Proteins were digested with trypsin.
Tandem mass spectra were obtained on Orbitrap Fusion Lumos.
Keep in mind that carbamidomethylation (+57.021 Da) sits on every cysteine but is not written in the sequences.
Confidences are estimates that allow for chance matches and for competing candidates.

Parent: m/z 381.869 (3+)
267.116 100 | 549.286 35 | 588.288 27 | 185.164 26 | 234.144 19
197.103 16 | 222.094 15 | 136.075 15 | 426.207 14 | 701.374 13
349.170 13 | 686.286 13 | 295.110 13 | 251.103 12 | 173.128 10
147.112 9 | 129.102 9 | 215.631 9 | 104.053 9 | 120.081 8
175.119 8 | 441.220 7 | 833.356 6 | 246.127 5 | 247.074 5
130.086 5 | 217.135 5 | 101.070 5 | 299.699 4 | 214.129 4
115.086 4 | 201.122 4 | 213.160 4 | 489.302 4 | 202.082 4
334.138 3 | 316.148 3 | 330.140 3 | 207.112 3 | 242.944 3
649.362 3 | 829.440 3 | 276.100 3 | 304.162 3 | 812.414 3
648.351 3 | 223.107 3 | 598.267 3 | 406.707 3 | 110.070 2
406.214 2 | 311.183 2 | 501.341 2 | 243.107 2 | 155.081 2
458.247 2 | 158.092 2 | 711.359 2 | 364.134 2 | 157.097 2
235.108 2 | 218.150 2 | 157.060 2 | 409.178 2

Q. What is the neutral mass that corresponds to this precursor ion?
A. (m/z − 1.00728) × 3 = 1142.585 Da.

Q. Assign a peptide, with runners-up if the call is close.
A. ISNQIFHER
How sure: very high, 99%

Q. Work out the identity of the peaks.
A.
imm(Q)	101.07
imm(H)	110.07
imm(F)	120.08
y_1-17	158.09
a_2	173.13
y_1	175.12
b_2	201.12
y_2	304.16
y_6-18^2	406.21
y_6-17^2	406.71
y_3	441.22
y_4	588.29
y_5	701.37
y_6-17	812.41
y_6	829.44